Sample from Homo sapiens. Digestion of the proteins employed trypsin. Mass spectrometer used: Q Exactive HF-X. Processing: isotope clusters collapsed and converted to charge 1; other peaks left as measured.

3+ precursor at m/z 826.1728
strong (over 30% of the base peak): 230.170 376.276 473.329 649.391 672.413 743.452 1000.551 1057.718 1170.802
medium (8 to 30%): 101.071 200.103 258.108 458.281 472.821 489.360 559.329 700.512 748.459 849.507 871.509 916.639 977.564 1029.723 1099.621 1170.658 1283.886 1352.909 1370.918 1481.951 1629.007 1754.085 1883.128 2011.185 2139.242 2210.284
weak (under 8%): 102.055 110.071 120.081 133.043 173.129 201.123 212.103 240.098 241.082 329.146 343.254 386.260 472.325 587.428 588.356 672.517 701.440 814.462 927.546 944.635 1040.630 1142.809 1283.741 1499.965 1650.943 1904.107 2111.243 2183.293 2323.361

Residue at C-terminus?
Lysine (K).

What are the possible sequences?
1) (+229.16)-K(+229.16)IPFIILSEEFIDPK(+229.16): 99%

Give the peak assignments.
mz,ion
376.276,y1
473.329,y2
588.356,y3
701.440,y4
587.428,b1
700.512,b2
944.635,b4
472.821,b4 2+
1057.718,b5
1170.802,b6
1283.886,b7
1370.918,b8
1499.965,b9
1629.007,b10
1352.909,b8-H2O
1481.951,b9-H2O
672.517,a2
916.639,a4
1029.723,a5
1142.809,a6
173.129,int LS-CO
201.123,int LS
102.055,immonium E
120.081,immonium F
230.170,tag ion

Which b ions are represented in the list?
b1, b2, b4, b5, b6, b7, b8, b9 and b10.

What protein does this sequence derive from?
Vang-like protein 1 (VANGL1, Q8TAA9), residues 496 to 510.

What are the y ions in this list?
y1, y2, y3 and y4.